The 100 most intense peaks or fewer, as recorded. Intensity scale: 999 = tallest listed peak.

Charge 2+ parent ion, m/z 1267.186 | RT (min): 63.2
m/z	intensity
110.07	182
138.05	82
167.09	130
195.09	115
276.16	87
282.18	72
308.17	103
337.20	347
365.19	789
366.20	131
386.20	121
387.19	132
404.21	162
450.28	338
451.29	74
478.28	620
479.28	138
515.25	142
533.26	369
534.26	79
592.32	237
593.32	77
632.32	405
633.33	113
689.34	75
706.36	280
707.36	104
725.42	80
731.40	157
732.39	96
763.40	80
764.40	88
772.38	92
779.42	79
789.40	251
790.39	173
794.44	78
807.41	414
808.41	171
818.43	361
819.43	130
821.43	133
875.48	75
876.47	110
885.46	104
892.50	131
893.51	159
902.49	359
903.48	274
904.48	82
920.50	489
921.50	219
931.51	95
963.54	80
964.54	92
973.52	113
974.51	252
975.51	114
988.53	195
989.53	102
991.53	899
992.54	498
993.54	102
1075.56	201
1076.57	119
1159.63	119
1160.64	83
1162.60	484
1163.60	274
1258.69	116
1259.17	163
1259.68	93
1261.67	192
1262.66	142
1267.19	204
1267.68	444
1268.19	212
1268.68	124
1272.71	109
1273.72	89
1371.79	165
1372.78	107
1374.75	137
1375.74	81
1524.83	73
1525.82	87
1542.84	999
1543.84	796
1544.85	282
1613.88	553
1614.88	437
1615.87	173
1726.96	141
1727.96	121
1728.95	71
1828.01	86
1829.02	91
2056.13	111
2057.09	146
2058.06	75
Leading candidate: AVGHINNTIAPALVSSGLSVVEQEK [99%]
Elemental formula: C110H185N31O37; Monoisotopic mass: 2532.3548 Da; Backbone bonds with an ion: 19 of 24; Organism: Oryctolagus cuniculus; Residues the ladder does not order: A1-H4, P11-A12, E24-K25
Labelled peaks: 1542.84 [y(15)]; 991.53 [b(10)]; 1543.84 [y(15) iso1]; 365.19 [b(4)]; 478.28 [b(5)]; 1613.88 [y(16)]; 992.54 [b(10) iso1]; 920.50 [b(9)]; 1162.60 [y(11)]; 1614.88 [y(16) iso1]; 807.41 [b(8)]; 632.32 [y(5)]; 533.26 [y(4)]; 818.43 [y(7)]; 902.49 [b(9)-H2O]; 337.20 [a(4)]; 450.28 [a(5)]; 1544.85 [y(15) iso2]; 706.36 [b(7)]; 1163.60 [y(11) iso1]; 974.51 [b(10)-NH3]; 789.40 [b(8)-H2O]; 592.32 [b(6)]; 921.50 [b(9) iso1]; 1267.19 [p++]; 1075.56 [y(10)]; 988.53 [y(9)]; 1261.67 [y(12)]; 110.07 [immonium H]; 790.39 [b(8)-NH3]; 1615.87 [y(16) iso2]; 808.41 [b(8) iso1]; 1371.79 [b(14)]; 404.21 [y(3)]; 731.40 [y(6)]; 515.25 [y(4)-H2O]; 1262.66 [y(12) iso1]; 1726.96 [y(17)]; 479.28 [b(5) iso1]; 1374.75 [y(13)]; 387.19 [y(3)-NH3]; 366.20 [b(4) iso1]; 892.50 [a(9)]; 167.09 [internal-GH-CO]; 819.43 [y(7) iso1]; 1727.96 [y(17) iso1]; 386.20 [y(3)-H2O]; 1076.57 [y(10) iso1]; 1159.63 [b(12)]; 195.09 [internal-GH]; 975.51 [b(10)-NH3 iso1]; 973.52 [b(10)-H2O]; 633.33 [y(5) iso1]; 1272.71 [b(13)]; 1372.78 [b(14) iso1]; 707.36 [b(7) iso1]; 308.17 [internal-GHI]; 989.53 [y(9) iso1]; 993.54 [b(10) iso2]; 931.51 [y(8)]; 964.54 [a(10) iso1]; 1829.02 [y(18) iso1]; 1273.72 [b(13) iso1]; 1525.82 [y(15)-NH3]; 276.16 [y(2)]; 1828.01 [y(18)]; 1160.64 [b(12) iso1]; 1375.74 [y(13) iso1]; 963.54 [a(10)]; 534.26 [y(4) iso1]; 593.32 [b(6) iso1]; 689.34 [b(7)-NH3]; 451.29 [a(5) iso1]; 1524.83 [y(15)-H2O]; 282.18 [internal-IAP]; 1728.95 [y(17) iso2]

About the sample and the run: The sample derives from Oryctolagus cuniculus. Proteolysis was carried out with trypsin. The mass spectrometer was Orbitrap Exploris 240.